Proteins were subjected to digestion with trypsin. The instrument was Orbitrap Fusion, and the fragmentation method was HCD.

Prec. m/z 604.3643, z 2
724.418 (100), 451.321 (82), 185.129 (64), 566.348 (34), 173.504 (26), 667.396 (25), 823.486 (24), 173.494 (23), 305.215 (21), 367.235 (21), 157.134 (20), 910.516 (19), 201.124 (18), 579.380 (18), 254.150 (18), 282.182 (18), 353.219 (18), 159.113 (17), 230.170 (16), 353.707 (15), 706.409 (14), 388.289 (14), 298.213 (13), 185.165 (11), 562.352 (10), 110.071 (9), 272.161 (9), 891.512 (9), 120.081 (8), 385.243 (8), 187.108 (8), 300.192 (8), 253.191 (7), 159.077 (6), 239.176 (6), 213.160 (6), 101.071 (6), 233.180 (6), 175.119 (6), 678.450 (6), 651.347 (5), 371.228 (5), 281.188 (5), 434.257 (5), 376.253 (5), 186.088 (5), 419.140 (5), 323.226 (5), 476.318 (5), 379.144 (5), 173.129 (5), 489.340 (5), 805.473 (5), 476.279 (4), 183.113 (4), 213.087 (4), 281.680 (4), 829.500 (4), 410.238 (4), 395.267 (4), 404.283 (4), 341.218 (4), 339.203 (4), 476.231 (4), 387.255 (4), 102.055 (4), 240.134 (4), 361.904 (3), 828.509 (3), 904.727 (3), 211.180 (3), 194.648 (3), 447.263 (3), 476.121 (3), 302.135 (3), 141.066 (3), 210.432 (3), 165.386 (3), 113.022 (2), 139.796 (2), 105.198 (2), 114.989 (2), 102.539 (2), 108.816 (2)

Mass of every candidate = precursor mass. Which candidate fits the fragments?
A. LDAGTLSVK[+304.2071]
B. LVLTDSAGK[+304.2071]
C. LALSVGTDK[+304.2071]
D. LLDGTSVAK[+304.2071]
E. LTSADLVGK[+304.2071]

Answer C: LALSVGTDK[+304.2071]. Matched b and y fragment ions: 1 for A, 3 for B, 9 for C, 1 for D and 1 for E.

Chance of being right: 99%
Peak labels: 724.42 (y4); 451.32 (y1); 185.13 (b2); 566.35 (y2); 667.40 (y3); 823.49 (y5); 305.22 (cleaved tag); 367.24 (b4-H2O); 157.13 (a2); 910.52 (y6); 201.12 (internal LS); 254.15 (internal ALS-H2O); 282.18 (internal LSV-H2O); 159.11 (internal SV-CO); 353.71 (y4-H2O²⁺); 706.41 (y4-H2O); 298.21 (b3); 272.16 (internal ALS); 385.24 (b4); 187.11 (internal SV); 300.19 (internal LSV); 159.08 (internal GT); 371.23 (internal ALSV); 173.13 (internal LS-CO); 805.47 (y5-H2O); 183.11 (internal LS-H2O); 141.07 (internal GT-H2O)